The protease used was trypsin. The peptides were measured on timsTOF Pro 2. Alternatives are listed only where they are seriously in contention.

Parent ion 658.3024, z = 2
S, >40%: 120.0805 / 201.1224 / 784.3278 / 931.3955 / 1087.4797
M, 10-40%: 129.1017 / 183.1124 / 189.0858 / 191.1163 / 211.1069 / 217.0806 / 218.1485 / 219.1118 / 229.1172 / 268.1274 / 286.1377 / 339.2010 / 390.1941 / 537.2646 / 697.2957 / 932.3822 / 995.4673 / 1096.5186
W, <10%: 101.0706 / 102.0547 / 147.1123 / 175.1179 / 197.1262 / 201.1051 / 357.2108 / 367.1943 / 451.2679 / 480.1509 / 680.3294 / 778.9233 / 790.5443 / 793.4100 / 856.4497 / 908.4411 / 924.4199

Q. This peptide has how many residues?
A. The peptide is 12 residues long.

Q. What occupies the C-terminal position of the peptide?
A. Residue: lysine (K).

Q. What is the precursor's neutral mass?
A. That works out to 1314.590 Da: (m/z − 1.00728) × 2.

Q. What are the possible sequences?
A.
1) EVGVFSC(cam)FGDAK	0.99

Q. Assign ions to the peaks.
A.
* 931.3955 = y8
* 1087.4797 = y10
* 201.1224 = a2
* 784.3278 = y7
* 120.0805 = immonium F
* 129.1017 = y1-H2O
* 211.1069 = b2-H2O
* 697.2957 = y6
* 229.1172 = b2
* 286.1377 = b3
* 537.2646 = y5
* 218.1485 = y2
* 390.1941 = y4
* 268.1274 = b3-H2O
* 367.1943 = b4-H2O
* 147.1123 = y1
* 480.1509 = int. C(cam)FGD
* 102.0547 = a1